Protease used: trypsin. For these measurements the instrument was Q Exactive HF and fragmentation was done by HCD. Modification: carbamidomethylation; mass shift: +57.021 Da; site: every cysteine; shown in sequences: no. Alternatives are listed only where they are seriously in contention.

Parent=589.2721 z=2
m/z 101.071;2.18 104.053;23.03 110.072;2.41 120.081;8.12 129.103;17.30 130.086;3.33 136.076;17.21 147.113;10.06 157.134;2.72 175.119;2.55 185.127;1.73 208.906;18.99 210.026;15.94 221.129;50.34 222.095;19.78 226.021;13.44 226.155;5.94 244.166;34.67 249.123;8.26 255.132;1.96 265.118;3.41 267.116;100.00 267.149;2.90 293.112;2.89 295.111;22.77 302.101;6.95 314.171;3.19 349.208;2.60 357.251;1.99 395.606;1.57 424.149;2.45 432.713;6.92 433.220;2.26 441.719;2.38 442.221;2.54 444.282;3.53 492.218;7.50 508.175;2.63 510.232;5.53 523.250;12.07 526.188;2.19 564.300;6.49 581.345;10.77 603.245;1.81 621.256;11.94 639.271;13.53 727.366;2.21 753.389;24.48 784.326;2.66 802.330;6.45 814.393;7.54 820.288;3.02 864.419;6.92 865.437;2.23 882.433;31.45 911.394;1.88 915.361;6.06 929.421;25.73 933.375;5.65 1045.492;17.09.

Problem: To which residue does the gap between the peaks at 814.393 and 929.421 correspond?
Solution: The separation is 115.028, consistent with aspartate (D) at residue mass 115.027.

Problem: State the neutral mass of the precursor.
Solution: Using (m/z − 1.00728) × 2, the mass is 1176.530 Da.

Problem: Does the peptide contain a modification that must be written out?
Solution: No.

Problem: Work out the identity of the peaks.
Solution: imm. Q = 101.071, imm. F = 120.081, y1-H2O = 129.103, y1-NH3 = 130.086, imm. Y = 136.076, y1 = 147.113, a2 = 221.129, b2 = 249.123, y3 = 349.208, y5 = 564.300, y6 = 727.366, y7 = 814.393, y8 = 929.421

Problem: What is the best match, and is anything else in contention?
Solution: TFDSYSQTTK, very strong
Looks chimeric with: MYEGDHSLPK (2+), giving y2 = 244.166, b2 = 295.111, y3 = 357.251, y4 = 444.282, y7 = 753.389, b7 = 820.288, y8 = 882.433, b8 = 933.375, y9 = 1045.492